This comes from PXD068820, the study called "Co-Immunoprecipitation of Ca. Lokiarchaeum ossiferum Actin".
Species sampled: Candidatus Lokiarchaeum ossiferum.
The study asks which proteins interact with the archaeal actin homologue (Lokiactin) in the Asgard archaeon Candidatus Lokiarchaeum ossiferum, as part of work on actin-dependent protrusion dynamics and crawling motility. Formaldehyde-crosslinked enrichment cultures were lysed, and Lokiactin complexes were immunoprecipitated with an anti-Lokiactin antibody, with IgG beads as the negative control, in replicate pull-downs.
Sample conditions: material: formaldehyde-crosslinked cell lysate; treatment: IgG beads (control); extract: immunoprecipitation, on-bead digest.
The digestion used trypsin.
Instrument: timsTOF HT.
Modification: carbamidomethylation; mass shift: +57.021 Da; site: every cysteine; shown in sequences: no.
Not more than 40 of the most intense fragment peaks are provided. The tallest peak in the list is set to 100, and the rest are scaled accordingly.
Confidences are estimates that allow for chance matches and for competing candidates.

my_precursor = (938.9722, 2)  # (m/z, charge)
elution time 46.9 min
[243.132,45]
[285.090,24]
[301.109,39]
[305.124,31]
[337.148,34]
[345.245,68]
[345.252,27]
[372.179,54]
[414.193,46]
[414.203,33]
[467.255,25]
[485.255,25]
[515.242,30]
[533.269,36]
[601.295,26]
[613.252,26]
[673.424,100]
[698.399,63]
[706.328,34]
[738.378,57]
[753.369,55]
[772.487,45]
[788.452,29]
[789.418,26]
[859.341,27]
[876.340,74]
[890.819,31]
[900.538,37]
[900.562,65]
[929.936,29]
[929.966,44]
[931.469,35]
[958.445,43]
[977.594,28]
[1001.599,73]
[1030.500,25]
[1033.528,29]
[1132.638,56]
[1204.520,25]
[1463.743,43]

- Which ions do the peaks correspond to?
  345.25 y_3+ +VVK, 673.42 y_6+ +NTI, 772.49 y_7+ +V, 900.56 y_8+ +Q, 1001.60 y_9+ +T, 1132.64 y_10+ +M, 1463.74 y_13+ +TDD, 301.11 b_3+ +GNE, 414.20 b_4+ +I, 515.24 b_5+ +T, 876.34 b_8+ +DDM, 1204.52 b_11+ +TQV, 613.25 b_6-NH3+, 929.97 parent-H2O++, 243.13 internal EI

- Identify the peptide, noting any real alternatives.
  GNEITDDMTQVNTIVVK
Confidence: 0.99

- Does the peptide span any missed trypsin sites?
  No site was missed.